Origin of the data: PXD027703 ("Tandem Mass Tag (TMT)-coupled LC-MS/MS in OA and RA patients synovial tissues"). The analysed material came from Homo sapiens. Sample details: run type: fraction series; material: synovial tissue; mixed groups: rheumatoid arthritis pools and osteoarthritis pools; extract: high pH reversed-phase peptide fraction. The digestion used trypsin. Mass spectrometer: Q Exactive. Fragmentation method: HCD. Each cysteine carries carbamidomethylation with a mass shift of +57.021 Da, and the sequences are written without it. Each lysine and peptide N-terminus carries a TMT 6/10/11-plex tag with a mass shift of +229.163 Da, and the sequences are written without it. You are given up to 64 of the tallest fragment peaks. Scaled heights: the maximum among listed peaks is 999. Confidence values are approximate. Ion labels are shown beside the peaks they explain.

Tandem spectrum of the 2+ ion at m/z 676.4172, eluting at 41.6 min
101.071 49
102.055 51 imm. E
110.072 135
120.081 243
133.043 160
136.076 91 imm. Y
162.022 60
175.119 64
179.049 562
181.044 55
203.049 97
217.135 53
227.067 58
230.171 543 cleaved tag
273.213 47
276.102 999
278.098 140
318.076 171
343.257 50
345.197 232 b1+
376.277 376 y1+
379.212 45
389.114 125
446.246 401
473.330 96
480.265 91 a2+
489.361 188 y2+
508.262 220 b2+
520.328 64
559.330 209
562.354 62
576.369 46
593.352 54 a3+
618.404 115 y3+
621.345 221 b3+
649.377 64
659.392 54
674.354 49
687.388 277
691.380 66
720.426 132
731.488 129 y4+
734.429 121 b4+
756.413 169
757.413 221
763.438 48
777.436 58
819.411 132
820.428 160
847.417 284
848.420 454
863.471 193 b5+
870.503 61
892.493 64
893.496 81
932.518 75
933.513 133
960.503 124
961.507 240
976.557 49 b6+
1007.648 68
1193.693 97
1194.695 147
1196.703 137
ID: DYILELK, probability 0.35; or DYIIEIK, probability 0.30; or DYLLEIK, probability 0.30
Mass alone cannot separate the I and L versions.
Neutral mass: 1350.820 Da